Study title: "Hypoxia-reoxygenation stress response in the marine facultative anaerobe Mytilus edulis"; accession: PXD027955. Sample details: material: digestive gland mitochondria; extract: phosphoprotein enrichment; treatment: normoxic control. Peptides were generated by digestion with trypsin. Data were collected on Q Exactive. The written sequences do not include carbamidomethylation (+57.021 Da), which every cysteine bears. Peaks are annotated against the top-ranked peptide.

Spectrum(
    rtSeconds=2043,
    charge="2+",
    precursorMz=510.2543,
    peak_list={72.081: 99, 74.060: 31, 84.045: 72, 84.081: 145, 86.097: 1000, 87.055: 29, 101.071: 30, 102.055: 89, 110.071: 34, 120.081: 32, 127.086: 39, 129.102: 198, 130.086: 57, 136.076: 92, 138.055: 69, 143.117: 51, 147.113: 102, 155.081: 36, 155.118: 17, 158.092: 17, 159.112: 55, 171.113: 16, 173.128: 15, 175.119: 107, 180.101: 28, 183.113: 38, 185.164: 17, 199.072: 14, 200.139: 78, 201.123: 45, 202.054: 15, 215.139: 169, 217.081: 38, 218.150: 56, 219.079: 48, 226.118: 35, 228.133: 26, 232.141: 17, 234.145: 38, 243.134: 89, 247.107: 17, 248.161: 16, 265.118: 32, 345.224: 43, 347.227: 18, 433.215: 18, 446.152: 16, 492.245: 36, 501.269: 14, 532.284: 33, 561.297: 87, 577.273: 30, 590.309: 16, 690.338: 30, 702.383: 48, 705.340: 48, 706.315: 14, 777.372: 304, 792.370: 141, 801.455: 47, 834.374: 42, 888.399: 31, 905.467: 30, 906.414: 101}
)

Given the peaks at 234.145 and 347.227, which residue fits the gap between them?
A difference of 113.082 is observed; it matches leucine or isoleucine (L/I), residue mass 113.084.

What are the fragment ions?
84.05: imm(E-18), 84.08: imm(K-17), 86.10: imm(L/I), 87.06: a2, 102.06: imm(E), 129.10: y1-18, 130.09: y1-17, 147.11: y1, 200.14: a3, 228.13: b3, 234.15: y2, 347.23: y3, 446.15: internal SDEN, 590.31: y5, 705.34: y6, 792.37: y7

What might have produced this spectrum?
GGISDENLSK, probability 0.99

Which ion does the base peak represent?
The ion observed at m/z 86.097 is imm(L/I). It represents the immonium ion of leucine or isoleucine.